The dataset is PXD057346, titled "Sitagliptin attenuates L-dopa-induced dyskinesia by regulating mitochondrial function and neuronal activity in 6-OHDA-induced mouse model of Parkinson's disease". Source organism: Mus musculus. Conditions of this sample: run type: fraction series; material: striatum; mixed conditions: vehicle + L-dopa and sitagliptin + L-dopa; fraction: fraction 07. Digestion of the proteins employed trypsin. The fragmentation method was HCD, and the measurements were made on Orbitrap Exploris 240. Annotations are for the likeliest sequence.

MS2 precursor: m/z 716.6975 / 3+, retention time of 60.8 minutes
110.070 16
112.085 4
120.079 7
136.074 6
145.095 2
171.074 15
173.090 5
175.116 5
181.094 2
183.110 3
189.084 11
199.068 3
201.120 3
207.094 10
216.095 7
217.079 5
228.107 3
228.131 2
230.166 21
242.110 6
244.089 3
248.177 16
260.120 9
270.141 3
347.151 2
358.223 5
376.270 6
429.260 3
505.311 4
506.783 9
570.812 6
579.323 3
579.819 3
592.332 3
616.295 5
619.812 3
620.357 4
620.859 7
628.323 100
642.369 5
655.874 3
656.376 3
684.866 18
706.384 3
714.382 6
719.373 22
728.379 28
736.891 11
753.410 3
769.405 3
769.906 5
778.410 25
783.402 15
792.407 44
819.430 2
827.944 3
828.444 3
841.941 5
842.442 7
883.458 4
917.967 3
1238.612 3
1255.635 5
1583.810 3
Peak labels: 112.09 (imm(R-17)), 145.10 (int(AT-28)), 173.09 (int(AT)), 183.11 (int(IS-18)), 189.08 (y2-18), 201.12 (int(IS)), 207.09 (y2), 216.10 (int(SQ)), 228.13 (int(QV)), 230.17 (cleaved tag), 244.09 (int(QD)), 260.12 (y3-18), 347.15 (y4-18), 358.22 (b1), 429.26 (b2), 506.78 (b7(2+)), 570.81 (b8(2+)), 619.81 (b9-17(2+)), 628.32 (b9(2+)), 684.87 (b10(2+)), 719.37 (b11-18(2+)), 728.38 (b11(2+)), 753.41 (b5-17), 783.40 (b12-18(2+)), 792.41 (b12(2+)), 841.94 (b13(2+)), 842.44 (b13(2+) isotope), 883.46 (b14-18(2+)), 1238.61 (b9-17), 1255.64 (b9), 1583.81 (b12)
Best candidate: (+229.16)-QAGQRLEQDISQVTSATS
Estimated confidence: high
Competing matches: -
Modified residues: a TMT 6/10/11-plex tag on the N-terminus; Molecular formula: C85[13C]4H151N26[15N]O34; Calculated mass: 2147.1021 Da; Precursor mass error: -14.6 ppm; Matched intensity: 65%; Bonds covered: 10 of 17; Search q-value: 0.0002; Protein match: UPF0449 protein C19orf25 homolog (Q9D7E4); Measured neutral mass: 2147.071 Da; Order not fixed by the main ion series: G3-E7, T14-A16, T17-S18